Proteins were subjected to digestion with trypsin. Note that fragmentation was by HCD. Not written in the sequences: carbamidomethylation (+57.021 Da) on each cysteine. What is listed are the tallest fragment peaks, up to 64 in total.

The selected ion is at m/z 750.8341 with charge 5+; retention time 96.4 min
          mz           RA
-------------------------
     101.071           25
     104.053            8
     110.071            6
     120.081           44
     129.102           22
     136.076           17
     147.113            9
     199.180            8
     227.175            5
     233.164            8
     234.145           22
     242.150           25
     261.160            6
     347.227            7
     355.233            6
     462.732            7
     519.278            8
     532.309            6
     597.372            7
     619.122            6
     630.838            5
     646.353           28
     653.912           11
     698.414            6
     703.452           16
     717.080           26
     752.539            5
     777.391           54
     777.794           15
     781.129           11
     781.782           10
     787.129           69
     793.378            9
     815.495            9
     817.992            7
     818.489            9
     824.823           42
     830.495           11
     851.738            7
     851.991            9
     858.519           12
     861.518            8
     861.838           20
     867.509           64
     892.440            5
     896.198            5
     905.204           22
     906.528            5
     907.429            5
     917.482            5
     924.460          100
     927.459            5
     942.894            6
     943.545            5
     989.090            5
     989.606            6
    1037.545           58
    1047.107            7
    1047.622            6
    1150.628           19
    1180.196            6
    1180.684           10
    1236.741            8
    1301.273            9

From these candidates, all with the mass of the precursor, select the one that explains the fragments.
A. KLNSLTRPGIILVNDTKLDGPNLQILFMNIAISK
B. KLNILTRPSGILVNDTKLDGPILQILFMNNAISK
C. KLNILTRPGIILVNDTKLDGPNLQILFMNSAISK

B - KLNILTRPSGILVNDTKLDGPILQILFMNNAISK. Ion types: b and y; matched: 10 for A, 24 for B and 3 for C.

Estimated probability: 0.99
Peak labels: {"101.071": "imm. Q", "104.053": "imm. M", "120.081": "imm. F", "129.102": "y1-H2O+", "147.113": "y1+", "199.180": "internal IL-CO", "227.175": "internal IL", "233.164": "internal LF-CO", "234.145": "y2+", "242.150": "internal LQ", "261.160": "internal LF", "347.227": "y3+", "355.233": "internal ILQ", "462.732": "y8++", "519.278": "y9++", "532.309": "y5+", "597.372": "b11++", "630.838": "y11-H2O++", "646.353": "y6+", "653.912": "b12++", "703.452": "b13++", "717.080": "b20+++", "777.391": "y7+", "787.129": "b22+++", "817.992": "b15++", "818.489": "b15++ iso1", "824.823": "b23+++", "867.509": "b24+++", "905.204": "b25+++", "907.429": "y8-NH3+", "924.460": "y8+", "942.894": "b26+++", "989.090": "b18++", "1037.545": "y9+", "1150.628": "y10+", "1180.196": "b22++", "1236.741": "b23++"}